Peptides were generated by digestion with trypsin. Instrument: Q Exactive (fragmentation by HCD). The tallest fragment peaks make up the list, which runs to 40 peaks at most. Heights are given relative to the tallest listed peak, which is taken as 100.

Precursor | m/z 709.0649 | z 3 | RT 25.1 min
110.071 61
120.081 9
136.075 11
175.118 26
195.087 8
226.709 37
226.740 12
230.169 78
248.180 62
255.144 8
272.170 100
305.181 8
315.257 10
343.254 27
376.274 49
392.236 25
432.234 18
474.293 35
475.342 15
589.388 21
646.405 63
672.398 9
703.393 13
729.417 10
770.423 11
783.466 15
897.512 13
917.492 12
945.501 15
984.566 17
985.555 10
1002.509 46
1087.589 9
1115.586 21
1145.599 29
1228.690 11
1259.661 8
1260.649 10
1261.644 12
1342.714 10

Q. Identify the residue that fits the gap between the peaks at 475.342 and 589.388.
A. Spacing 114.046 -> asparagine (N), residue mass 114.043.

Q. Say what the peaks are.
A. {"Imm-H": 110.07, "internal HG": 195.09, "cleaved tag": 230.17, "a1": 315.26, "b1": 343.25, "y1": 376.27, "y5^2": 392.24, "b2": 474.29, "y2": 475.34, "y3": 589.39, "y4": 646.41, "b4": 672.40, "parent-17^3": 703.39, "b5": 729.42, "y5": 783.47, "y6": 897.51, "a7": 917.49, "b7": 945.50, "b8": 1002.51, "a9": 1087.59, "b9": 1115.59, "b10": 1228.69, "b11": 1342.71}

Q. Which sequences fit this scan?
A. [TMT6plex]-IMPTGSEGILNHGNVK[TMT6plex]
Reliability: 0.99